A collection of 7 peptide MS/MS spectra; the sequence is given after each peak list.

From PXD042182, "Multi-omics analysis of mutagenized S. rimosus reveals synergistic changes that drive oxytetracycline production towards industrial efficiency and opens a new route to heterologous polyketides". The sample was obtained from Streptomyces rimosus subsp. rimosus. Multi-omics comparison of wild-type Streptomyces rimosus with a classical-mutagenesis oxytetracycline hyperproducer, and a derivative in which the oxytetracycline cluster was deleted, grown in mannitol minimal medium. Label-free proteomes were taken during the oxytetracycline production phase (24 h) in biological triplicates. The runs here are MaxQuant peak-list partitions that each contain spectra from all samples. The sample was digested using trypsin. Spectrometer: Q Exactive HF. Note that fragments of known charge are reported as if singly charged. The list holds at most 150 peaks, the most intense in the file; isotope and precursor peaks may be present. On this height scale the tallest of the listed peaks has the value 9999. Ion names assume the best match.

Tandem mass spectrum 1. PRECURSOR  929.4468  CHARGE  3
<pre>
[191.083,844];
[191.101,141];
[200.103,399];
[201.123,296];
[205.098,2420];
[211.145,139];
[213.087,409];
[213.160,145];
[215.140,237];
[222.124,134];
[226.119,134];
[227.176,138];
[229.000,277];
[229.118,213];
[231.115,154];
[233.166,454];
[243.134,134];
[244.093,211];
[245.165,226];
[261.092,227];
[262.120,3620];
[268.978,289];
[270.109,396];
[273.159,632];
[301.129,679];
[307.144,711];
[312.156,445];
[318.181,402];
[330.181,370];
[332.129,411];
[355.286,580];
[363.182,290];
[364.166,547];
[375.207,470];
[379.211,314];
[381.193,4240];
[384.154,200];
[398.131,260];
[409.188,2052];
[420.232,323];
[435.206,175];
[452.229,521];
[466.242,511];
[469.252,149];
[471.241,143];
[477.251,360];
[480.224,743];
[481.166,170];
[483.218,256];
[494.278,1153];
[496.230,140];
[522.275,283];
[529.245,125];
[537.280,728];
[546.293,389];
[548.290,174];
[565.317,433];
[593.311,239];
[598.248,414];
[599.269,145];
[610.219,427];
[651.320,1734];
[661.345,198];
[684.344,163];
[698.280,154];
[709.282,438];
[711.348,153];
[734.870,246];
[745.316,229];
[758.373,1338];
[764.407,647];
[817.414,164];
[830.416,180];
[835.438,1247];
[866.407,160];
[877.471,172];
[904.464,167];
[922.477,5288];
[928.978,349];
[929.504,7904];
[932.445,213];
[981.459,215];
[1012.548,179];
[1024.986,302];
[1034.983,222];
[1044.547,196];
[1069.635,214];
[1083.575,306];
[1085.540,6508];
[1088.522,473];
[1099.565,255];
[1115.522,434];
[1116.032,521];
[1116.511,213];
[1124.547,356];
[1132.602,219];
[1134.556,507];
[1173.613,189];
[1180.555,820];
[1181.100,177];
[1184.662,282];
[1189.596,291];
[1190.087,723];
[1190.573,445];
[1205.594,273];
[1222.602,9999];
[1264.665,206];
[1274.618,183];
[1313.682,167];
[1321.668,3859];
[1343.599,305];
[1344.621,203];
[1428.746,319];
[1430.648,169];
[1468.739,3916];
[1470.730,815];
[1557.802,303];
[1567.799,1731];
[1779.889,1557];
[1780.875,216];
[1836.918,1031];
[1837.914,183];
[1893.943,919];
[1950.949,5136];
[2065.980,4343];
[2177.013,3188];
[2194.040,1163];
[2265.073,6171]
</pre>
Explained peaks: 200.103 = int(AQ); 205.098 = b2; 213.087 = int(PD); 244.093 = int(QD); 262.120 = b3; 270.109 = int(GPD); 301.129 = int(HY); 312.156 = int(PDV); 318.181 = int(GFI); 379.211 = y3; 381.193 = a4; 409.188 = b4; 466.242 = y4; 494.278 = a5; 522.275 = b5; 537.280 = y5; 565.317 = a6; 593.311 = b6; 651.320 = y6; 661.345 = y12 2+; 734.870 = y13 2+; 764.407 = y7; 835.438 = y8; 904.464 = y9-H2O; 922.477 = y9; 1024.986 = y20-NH3 2+; 1085.540 = y10; 1088.522 = y21-H2O 2+; 1189.596 = y23 2+; 1190.087 = y23 2+ 13C; 1222.602 = y11; 1321.668 = y12; 1468.739 = y13; 1567.799 = y14; 1779.889 = y16; 1836.918 = y17; 1837.914 = y17 13C; 1893.943 = y18; 1950.949 = y19; 2065.980 = y20; 2177.013 = y21-NH3; 2194.040 = y21; 2265.073 = y22
What it could be: {"GFGFIAQDGGGPDVFVHYSAINASGFR": "98%"}
Elemental formula: C128H180N34O37
Calculated mass: 2785.3249 Da
Cleavages seen: 22 of 26
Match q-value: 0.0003

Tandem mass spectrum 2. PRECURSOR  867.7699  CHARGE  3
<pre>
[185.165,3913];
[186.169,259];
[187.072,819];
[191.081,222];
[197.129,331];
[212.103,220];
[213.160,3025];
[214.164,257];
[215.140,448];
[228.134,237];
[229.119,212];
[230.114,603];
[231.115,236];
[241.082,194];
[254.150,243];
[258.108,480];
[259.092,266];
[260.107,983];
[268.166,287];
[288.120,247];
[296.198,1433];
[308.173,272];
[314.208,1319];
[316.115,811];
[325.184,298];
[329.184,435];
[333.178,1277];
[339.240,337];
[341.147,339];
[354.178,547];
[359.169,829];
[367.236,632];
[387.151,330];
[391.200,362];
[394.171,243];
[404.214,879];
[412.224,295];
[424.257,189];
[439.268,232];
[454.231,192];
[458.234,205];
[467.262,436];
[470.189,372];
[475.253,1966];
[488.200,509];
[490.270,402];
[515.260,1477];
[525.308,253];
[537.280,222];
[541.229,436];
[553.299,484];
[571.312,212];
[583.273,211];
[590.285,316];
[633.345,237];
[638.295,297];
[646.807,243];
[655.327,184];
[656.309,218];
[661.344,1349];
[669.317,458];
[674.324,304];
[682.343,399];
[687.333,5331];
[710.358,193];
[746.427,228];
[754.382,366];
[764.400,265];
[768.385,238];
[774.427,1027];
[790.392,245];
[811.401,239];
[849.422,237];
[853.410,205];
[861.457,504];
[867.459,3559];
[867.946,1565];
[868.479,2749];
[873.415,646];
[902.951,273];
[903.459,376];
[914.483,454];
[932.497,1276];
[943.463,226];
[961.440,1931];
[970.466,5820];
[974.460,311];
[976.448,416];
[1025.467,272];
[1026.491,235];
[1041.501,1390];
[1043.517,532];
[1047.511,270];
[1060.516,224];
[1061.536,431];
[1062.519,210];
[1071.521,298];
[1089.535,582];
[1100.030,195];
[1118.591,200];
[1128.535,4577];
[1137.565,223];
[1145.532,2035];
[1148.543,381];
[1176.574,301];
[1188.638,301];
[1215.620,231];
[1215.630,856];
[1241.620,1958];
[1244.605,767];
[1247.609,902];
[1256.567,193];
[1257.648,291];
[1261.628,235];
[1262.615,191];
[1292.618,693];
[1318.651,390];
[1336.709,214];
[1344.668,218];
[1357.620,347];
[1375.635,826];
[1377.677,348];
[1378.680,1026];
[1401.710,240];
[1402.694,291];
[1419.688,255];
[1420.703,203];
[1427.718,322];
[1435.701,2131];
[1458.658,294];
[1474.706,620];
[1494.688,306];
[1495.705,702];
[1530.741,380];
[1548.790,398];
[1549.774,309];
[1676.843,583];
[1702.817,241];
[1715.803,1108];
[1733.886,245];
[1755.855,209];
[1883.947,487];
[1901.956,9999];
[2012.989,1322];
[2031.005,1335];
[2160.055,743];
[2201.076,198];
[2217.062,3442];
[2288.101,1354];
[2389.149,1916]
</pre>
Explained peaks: 185.165 = a2; 186.169 = a2 13C; 187.072 = int(GE); 197.129 = int(LT-H2O); 212.103 = int(TAG-H2O); 213.160 = b2; 214.164 = b2 13C; 215.140 = int(LT); 230.114 = int(TAG); 231.115 = int(TAG) 13C; 241.082 = int(EE-H2O); 258.108 = int(AGE); 259.092 = int(EE); 296.198 = b3-H2O; 308.173 = int(LGH); 314.208 = b3; 316.115 = int(GEE); 333.178 = y3; 354.178 = int(PAGGA); 367.236 = b4-H2O; 387.151 = int(AGEE); 404.214 = y4; 424.257 = b5-H2O; 467.262 = int(PAGGAL); 475.253 = y5; 541.229 = int(PDAAGE); 553.299 = b6-H2O; 571.312 = b6; 590.285 = y6; 638.295 = int(PWPDAA); 669.317 = y7-H2O; 682.343 = b7-H2O; 687.333 = y7; 873.415 = y8; 902.951 = y19 2+; 903.459 = y19 2+ 13C; 970.466 = y9; 1041.501 = y10; 1071.521 = y22-H2O 2+; 1100.030 = y23-H2O 2+; 1128.535 = y11; 1241.620 = y12; 1378.680 = y13; 1435.701 = y14; 1548.790 = y15; 1676.843 = y17; 1883.947 = y20-H2O; 1901.956 = y20; 2012.989 = y21-H2O; 2031.005 = y21; 2160.055 = y22; 2217.062 = y23; 2288.101 = y24; 2389.149 = y25
What it could be: {"VLTAGEEPAGGALGHISAPWPDAAGEK": "99%"}
Elemental formula: C115H177N31O38
Calculated mass: 2600.2871 Da
Cleavages seen: 21 of 26
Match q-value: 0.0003

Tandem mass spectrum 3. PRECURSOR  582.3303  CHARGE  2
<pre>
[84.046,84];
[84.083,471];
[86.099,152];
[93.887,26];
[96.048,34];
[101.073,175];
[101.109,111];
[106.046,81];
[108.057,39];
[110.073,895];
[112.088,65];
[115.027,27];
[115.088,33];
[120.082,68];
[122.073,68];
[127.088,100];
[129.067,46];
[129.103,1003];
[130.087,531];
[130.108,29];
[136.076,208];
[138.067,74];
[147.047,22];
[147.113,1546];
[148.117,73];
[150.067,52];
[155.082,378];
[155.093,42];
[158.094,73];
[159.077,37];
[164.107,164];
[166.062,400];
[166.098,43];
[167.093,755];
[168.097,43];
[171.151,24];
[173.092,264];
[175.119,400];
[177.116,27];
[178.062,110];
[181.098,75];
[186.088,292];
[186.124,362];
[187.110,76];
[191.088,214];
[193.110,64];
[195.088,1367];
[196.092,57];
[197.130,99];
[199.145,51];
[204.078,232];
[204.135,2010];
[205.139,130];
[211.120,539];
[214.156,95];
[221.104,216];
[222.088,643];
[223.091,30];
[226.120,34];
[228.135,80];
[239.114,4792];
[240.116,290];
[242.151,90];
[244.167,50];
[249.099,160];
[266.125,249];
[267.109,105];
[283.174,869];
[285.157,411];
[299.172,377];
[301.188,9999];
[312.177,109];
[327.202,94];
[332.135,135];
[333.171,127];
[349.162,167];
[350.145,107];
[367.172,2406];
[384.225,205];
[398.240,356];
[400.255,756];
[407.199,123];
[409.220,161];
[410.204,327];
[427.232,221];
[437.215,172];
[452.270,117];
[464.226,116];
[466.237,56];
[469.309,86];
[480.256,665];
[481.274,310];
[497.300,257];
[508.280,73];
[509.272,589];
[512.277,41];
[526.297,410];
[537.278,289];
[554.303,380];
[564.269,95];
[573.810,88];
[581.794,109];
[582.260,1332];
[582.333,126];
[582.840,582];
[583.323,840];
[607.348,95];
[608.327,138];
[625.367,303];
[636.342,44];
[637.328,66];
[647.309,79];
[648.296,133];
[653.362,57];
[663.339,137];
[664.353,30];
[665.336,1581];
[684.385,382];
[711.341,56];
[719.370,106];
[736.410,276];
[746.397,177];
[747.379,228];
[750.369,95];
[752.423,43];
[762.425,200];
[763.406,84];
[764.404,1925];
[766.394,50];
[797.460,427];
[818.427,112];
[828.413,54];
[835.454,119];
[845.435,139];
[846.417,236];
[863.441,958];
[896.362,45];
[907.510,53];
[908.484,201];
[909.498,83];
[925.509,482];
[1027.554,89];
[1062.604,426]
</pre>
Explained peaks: 86.099 = imm(L/I); 110.073 = imm(H); 127.088 = int(PG-CO); 129.103 = y1-H2O; 130.087 = y1-NH3; 130.108 = y1-H2O 13C; 147.113 = y1; 148.117 = y1 13C; 155.082 = int(PG); 158.094 = int(GQ-CO); 171.151 = int(VV-CO); 186.088 = int(GQ); 186.124 = y2-H2O; 187.110 = y2-NH3; 197.130 = int(VP); 199.145 = int(VV); 204.135 = y2; 205.139 = y2 13C; 211.120 = a2; 214.156 = int(QI-CO); 221.104 = b2-H2O; 228.135 = int(QV); 239.114 = b2; 240.116 = b2 13C; 242.151 = int(QI); 266.125 = int(HQ); 283.174 = y3-H2O; 285.157 = int(GQV); 299.172 = int(QIG); 301.188 = y3; 327.202 = int(QVV); 333.171 = b6 2+; 349.162 = b3-H2O; 350.145 = b3-NH3; 367.172 = b3; 384.225 = int(GQVV); 398.240 = int(IGQV); 400.255 = y4; 427.232 = int(QIGQ); 480.256 = b4; 509.272 = b10 2+; 537.278 = b5; 573.810 = prec-NH3 2+; 582.333 = prec 2+; 665.336 = b6; 736.410 = a7; 746.397 = b7-H2O; 747.379 = b7-NH3; 764.404 = b7; 1062.604 = y10
What it could be: {"THQIGQVVPGK": "99%"}
Elemental formula: C51H86N16O15
Calculated mass: 1162.6459 Da
Cleavages seen: 10 of 10
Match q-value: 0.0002

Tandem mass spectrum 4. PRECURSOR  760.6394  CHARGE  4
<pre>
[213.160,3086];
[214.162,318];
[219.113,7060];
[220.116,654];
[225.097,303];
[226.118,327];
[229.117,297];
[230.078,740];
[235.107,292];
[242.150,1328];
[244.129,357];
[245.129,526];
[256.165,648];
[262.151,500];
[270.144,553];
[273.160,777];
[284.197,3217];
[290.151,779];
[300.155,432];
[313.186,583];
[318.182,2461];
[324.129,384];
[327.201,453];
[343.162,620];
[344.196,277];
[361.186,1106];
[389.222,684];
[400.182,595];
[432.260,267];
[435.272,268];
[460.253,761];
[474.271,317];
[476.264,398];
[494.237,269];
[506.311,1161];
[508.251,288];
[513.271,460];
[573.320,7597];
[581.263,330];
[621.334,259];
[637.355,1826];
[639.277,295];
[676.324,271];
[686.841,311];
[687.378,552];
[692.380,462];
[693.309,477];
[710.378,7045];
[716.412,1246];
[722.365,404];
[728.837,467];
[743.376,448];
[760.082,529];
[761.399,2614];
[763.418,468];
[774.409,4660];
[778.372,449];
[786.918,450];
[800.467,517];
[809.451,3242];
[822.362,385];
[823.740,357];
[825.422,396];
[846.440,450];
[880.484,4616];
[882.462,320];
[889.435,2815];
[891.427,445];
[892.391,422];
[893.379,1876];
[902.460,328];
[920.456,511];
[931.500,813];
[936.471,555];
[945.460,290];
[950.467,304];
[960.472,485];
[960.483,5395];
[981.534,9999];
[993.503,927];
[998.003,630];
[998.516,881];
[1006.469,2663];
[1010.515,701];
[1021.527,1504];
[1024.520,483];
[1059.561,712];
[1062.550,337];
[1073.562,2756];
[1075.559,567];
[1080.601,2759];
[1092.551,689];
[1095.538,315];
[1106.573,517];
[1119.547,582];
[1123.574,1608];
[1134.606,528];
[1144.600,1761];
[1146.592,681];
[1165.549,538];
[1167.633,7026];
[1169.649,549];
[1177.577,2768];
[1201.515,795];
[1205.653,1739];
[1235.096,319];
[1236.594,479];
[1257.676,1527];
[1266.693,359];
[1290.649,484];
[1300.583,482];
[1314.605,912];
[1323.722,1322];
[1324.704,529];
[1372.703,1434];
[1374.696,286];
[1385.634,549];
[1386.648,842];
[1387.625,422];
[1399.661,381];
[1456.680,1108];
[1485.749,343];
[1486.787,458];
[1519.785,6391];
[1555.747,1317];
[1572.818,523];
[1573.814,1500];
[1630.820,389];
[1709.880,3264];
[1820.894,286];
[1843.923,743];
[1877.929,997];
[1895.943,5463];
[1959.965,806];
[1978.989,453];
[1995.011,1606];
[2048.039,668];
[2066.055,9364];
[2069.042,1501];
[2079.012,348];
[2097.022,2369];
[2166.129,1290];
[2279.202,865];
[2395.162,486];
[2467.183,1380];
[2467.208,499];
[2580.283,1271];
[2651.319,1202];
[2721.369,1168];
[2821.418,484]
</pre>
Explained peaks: 219.113 = b2; 220.116 = b2 13C; 226.118 = int(GVS-H2O); 242.150 = int(AVA); 244.129 = int(GVS); 256.165 = int(AAL); 300.155 = int(EGL); 313.186 = int(AVAA); 318.182 = b3; 327.201 = int(AALA); 389.222 = b4; 432.260 = a5; 460.253 = b5; 476.264 = y4; 573.320 = y5; 710.378 = y6; 809.451 = y7; 880.484 = y8; 981.534 = y9; 1167.633 = y11; 1266.693 = y12; 1290.649 = y25 2+; 1323.722 = y13; 1486.787 = y14; 1959.965 = b20; 2079.012 = y20-H2O; 2097.022 = y20; 2467.208 = b25; 2580.283 = y25; 2651.319 = y26; 2821.418 = y28
What it could be: {"FAVAALAEGLHAEESGYGVSVTAVHPGLMR": "99%"}
Elemental formula: C135H211N37O41S
Calculated mass: 3038.5284 Da
Cleavages seen: 16 of 29
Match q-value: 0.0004

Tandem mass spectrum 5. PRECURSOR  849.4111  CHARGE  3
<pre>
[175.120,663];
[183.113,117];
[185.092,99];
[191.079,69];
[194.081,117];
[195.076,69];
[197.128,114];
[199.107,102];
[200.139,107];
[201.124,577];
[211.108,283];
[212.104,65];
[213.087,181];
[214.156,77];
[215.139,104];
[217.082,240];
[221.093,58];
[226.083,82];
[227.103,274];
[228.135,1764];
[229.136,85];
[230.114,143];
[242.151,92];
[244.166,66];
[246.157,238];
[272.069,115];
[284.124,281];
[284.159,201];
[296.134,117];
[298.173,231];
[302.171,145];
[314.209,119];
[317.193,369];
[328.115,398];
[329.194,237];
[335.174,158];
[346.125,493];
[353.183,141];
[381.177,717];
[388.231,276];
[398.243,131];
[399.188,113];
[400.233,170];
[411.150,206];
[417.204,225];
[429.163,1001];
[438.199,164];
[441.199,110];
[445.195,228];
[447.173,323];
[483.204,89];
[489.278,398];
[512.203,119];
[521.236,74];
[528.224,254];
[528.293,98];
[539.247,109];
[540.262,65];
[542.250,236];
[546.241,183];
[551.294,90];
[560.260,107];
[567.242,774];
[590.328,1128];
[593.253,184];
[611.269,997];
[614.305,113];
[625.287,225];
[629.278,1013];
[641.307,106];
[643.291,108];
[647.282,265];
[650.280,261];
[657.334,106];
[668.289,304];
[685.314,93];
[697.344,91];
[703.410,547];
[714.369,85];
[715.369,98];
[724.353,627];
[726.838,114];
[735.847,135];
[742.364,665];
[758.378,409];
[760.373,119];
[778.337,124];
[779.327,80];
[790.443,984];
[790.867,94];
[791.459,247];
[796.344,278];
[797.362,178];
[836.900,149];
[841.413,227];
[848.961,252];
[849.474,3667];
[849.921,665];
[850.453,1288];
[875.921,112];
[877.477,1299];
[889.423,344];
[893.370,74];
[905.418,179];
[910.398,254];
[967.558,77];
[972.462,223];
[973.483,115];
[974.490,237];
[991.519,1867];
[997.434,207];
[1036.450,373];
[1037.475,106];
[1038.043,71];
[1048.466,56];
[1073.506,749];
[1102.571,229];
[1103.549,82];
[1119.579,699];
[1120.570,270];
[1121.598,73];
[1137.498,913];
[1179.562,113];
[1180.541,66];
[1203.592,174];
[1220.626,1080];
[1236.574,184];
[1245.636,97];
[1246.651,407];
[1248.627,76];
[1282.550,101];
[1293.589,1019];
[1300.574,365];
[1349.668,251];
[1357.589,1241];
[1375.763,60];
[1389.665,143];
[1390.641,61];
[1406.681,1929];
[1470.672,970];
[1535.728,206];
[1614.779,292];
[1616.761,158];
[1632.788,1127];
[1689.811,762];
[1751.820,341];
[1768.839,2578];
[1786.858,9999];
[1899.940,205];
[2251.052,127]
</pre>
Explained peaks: 175.120 = y1; 183.113 = b2-H2O; 197.128 = int(TI-H2O); 199.107 = int(PE-CO); 201.124 = b2; 212.104 = int(TQ-H2O); 215.139 = int(TI); 217.082 = int(TD); 227.103 = int(PE); 230.114 = int(TQ); 246.157 = y2; 284.124 = int(GPE); 284.159 = b3-H2O; 302.171 = b3; 317.193 = y3; 328.115 = int(TDE-H2O); 346.125 = int(TDE); 381.177 = int(PGPE); 388.231 = y4; 399.188 = b4-H2O; 417.204 = b4; 438.199 = int(PGPEG); 445.195 = int(VTDE); 447.173 = int(TDET); 489.278 = y5; 546.241 = b5; 567.242 = int(PGPEGE); 590.328 = y6; 629.278 = b6-H2O; 703.410 = y7; 742.364 = b7-H2O; 760.373 = b7; 790.443 = y8; 836.900 = y17-NH3 2+; 877.477 = y9; 974.490 = y10-NH3; 991.519 = y10; 1119.579 = y11; 1179.562 = b12-H2O; 1203.592 = y12-NH3; 1220.626 = y12; 1349.668 = y13; 1389.665 = y14-NH3; 1406.681 = y14; 1535.728 = y15; 1614.779 = y16-H2O; 1632.788 = y16; 1689.811 = y17; 1768.839 = y18-H2O; 1786.858 = y18; 1899.940 = y19
What it could be: {"TVTDETIPGPEGETQNSSLTTAAAR": "99%"}
Elemental formula: C104H172N30O44
Calculated mass: 2545.2144 Da
Cleavages seen: 23 of 24
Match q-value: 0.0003

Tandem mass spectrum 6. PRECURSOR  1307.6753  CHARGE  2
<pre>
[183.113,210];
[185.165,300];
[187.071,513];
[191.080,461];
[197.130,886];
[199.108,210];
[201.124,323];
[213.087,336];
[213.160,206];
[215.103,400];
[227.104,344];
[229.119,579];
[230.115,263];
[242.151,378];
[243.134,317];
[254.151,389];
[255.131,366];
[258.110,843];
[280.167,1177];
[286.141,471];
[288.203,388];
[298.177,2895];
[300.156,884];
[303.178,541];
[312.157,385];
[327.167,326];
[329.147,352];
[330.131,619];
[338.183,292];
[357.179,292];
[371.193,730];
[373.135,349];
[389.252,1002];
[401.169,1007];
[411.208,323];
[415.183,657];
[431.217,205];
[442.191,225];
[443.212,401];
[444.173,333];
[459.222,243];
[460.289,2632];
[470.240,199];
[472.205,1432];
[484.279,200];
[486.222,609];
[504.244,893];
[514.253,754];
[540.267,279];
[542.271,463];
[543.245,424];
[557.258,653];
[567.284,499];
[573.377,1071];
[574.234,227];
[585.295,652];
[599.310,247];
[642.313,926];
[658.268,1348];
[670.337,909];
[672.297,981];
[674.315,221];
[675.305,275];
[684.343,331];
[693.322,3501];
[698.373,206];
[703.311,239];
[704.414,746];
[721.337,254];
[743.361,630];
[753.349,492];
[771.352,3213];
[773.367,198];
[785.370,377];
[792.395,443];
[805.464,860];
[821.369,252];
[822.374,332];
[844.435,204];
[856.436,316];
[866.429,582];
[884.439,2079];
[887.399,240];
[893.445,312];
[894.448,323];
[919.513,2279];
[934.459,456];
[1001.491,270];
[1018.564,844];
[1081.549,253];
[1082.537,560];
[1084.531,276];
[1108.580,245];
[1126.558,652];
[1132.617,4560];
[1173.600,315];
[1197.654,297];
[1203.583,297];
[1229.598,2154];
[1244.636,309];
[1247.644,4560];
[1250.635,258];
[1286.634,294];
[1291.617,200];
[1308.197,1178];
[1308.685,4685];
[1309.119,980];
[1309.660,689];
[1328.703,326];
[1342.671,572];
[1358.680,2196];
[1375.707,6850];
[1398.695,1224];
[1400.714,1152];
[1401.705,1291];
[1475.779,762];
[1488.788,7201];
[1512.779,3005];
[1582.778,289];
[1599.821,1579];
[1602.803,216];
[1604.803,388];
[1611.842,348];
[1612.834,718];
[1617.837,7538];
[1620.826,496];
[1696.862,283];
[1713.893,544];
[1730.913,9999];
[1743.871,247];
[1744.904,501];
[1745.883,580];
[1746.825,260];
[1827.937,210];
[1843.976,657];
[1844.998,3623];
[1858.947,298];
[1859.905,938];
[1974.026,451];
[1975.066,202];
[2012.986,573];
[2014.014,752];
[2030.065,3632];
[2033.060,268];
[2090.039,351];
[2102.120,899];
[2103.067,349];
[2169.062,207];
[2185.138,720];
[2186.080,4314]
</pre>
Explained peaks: 187.071 = int(DA); 201.124 = a2; 215.103 = int(DV); 229.119 = b2; 242.151 = int(LQ); 243.134 = int(EI); 258.110 = int(DAA); 286.141 = int(VDA); 288.203 = y2; 300.156 = int(GEI); 329.147 = int(DNV); 330.131 = int(DVD); 357.179 = int(LQD); 371.193 = int(ELQ); 389.252 = y3; 401.169 = int(DVDA); 443.212 = b4; 460.289 = y4; 484.279 = int(LELQ); 486.222 = int(ELQD); 514.253 = b5; 567.284 = b6-H2O; 573.377 = y5; 585.295 = b6; 642.313 = b7; 704.414 = y6; 743.361 = a8; 753.349 = b8-H2O; 771.352 = b8; 805.464 = y7; 866.429 = b9-H2O; 884.439 = b9; 919.513 = y8; 1018.564 = y9; 1126.558 = b11; 1132.617 = y10; 1247.644 = y11; 1358.680 = y12-NH3; 1375.707 = y12; 1488.788 = y13; 1599.821 = y14-H2O; 1617.837 = y14; 1713.893 = y15-NH3; 1730.913 = y15; 1843.976 = y16; 2030.065 = y18
What it could be: {"IDVDAAGEILELQDNVNTMIATLR": "99%"}
Elemental formula: C111H188N30O40S
Calculated mass: 2613.3320 Da
Cleavages seen: 20 of 23
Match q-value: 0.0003

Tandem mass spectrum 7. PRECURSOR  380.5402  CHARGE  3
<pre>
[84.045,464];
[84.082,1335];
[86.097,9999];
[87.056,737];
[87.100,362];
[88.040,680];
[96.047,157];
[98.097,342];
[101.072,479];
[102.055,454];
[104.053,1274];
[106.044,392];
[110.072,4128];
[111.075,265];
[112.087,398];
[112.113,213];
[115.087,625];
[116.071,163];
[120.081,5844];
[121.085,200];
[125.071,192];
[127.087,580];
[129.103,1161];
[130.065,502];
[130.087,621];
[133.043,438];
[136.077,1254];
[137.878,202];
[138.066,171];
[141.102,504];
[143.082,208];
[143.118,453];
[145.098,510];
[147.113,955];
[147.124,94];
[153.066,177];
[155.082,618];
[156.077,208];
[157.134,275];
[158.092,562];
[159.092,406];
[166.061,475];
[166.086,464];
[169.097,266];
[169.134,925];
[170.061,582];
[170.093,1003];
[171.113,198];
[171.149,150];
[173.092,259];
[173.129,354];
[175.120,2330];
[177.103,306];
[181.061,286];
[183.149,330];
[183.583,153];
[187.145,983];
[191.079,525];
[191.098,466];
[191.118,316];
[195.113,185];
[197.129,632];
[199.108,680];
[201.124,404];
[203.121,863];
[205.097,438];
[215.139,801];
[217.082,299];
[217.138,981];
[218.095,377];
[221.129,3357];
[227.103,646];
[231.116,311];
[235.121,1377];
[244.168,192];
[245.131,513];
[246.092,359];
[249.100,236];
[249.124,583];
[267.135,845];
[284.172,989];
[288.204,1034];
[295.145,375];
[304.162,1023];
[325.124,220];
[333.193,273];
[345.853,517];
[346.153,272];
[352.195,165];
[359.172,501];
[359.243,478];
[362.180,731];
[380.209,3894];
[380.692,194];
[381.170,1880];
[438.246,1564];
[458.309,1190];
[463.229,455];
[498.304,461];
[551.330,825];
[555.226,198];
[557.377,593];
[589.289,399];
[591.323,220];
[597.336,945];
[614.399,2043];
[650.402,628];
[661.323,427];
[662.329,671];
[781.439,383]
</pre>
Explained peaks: 84.082 = imm(K-NH3); 86.097 = imm(L/I); 87.056 = a1; 87.100 = imm(L/I) 13C; 104.053 = imm(M); 110.072 = imm(H); 111.075 = imm(H) 13C; 129.103 = y1-H2O; 130.087 = y1-NH3; 147.113 = y1; 191.118 = y3 2+; 218.095 = a2; 246.092 = b2; 284.172 = y2; 359.172 = b3; 438.246 = y4; 551.330 = y5; 589.289 = b5; 650.402 = y6; 781.439 = y7
What it could be: {"NMIMVLGPHK": "99%"}
Elemental formula: C50H86N14O12S2
Calculated mass: 1138.5991 Da
Cleavages seen: 8 of 9
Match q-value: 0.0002